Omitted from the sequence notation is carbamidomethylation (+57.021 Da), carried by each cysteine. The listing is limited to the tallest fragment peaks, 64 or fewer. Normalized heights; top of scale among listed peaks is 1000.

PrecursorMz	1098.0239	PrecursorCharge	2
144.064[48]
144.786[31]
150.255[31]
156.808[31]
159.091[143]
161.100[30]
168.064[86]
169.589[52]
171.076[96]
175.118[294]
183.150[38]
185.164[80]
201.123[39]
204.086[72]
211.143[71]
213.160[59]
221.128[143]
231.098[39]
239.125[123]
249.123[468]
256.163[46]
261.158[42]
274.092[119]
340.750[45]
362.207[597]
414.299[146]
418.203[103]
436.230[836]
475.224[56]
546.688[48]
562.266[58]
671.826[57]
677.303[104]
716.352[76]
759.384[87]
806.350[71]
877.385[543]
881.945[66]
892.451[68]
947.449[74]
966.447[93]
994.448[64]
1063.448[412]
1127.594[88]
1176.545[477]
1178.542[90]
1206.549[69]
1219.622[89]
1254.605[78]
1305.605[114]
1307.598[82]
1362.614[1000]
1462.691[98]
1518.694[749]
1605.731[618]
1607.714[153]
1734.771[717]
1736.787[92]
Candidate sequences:
1. TFLVESGVGELWAEMQAGDR (prob. 99%)
Mods: none
Theoretical neutral mass: 2194.0365 Da
From protein: Heat shock 70 kDa protein 12B (HSPA12B, Q96MM6)
Residues: 296-315
Taxon: Homo sapiens
Neutral mass: 2194.033 Da
Interpreted peaks:
| m/z | ion |
|---|---|
| 1362.614 | y12 |
| 1518.694 | y14 |
| 1734.771 | y16 |
| 1605.731 | y15 |
| 362.207 | b3 |
| 877.385 | y8 |
| 1176.545 | y10 |
| 249.123 | b2 |
| 175.118 | y1 |
| 159.091 | imm W |
| 221.128 | a2 |
| 677.303 | y6 |
| 418.203 | y4 |
| 185.164 | int LV-CO |
| 806.350 | y7 |
| 213.160 | int LV |
| 261.158 | int FL |

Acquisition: Material from Homo sapiens was analysed. The sample: material: kidney glomeruli (laser-microdissected, FFPE biopsy); clinical group: membranous nephropathy. Proteolytic enzyme: trypsin. The mass spectrometer was Q Exactive.